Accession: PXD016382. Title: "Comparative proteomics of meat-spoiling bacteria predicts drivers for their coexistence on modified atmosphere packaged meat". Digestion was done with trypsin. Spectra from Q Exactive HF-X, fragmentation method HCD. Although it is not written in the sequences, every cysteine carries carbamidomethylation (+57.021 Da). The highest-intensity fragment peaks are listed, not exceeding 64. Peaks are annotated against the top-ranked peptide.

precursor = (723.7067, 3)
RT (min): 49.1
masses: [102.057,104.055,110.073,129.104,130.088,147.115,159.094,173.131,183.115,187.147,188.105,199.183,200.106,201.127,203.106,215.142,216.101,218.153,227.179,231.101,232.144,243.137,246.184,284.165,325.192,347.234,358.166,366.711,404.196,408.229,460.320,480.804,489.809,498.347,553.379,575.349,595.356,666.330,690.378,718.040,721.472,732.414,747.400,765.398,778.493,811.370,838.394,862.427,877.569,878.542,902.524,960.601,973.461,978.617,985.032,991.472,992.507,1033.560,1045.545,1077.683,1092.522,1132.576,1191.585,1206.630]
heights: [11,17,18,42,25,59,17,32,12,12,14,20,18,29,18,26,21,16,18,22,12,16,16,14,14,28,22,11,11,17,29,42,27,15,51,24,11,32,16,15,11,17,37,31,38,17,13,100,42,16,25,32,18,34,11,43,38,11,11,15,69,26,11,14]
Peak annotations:
y1 147.115
b10-NH3 991.472
y1-H2O 129.104
y2-NH3 201.127
y1-NH3 130.088
y8 902.524
imm(H) 110.073
y6 732.414
imm(M) 104.055
y2 218.153
imm(E) 102.057
y5 595.356
y6(2+) 366.711
y9 1033.560
Ranked matches:
1. GNDEAHTIGLGAMGLHTYLAK, probability 90%
Calculated monoisotopic mass: 2168.0684 Da | Explained intensity: 22% | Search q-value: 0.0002 | Measured neutral mass: 2168.098 Da | Order taken from the database: G1-A12, G14-L15, T17-L19